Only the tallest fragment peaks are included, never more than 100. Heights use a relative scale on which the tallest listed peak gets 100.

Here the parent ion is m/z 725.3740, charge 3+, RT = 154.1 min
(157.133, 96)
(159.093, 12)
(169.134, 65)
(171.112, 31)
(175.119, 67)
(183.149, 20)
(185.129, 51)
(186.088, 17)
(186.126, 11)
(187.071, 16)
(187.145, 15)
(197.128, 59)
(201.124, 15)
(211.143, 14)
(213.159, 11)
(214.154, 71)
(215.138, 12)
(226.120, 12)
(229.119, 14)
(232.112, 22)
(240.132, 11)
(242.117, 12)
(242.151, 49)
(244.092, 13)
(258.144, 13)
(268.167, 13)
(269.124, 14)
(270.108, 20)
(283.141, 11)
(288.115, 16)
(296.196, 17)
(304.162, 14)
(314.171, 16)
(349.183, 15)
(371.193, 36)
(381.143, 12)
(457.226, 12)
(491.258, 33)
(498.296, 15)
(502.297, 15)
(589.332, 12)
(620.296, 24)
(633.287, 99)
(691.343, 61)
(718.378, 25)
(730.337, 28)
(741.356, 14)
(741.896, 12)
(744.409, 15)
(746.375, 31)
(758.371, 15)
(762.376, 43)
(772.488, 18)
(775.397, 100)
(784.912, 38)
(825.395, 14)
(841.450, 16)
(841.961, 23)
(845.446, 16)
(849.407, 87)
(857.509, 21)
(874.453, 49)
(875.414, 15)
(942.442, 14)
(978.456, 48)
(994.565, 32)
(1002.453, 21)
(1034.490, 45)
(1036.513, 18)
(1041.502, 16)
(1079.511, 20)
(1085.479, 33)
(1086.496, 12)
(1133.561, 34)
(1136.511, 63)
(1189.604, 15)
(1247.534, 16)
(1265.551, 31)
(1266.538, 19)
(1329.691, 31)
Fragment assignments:
- y1, 175.119
- a2, 214.154
- b2, 242.151
- int VPV, 296.196
- y2, 304.162
- int LAE, 314.171
- b3, 371.193
- y5, 589.332
- b5, 633.287
- y6, 718.378
- b6, 746.375
- y7-NH3, 758.371
- y7, 775.397
- b7, 845.446
- y8, 874.453
- y9, 1034.490
- y10, 1133.561
- y12, 1329.691
Matches:
* [+57.0215]-ALEFDIVPVVC[+57.0215]VGETLAER (prob. 0.70)
Observed mass: 2173.100 Da

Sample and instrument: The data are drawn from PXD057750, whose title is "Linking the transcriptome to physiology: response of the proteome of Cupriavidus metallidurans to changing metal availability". Taxon: Cupriavidus metallidurans CH34. Sample conditions: medium: Tris-buffered mineral salt medium with sodium gluconate. The peptides come from proteins digested with trypsin. Instrument: Orbitrap Exploris 480 (fragmentation by HCD).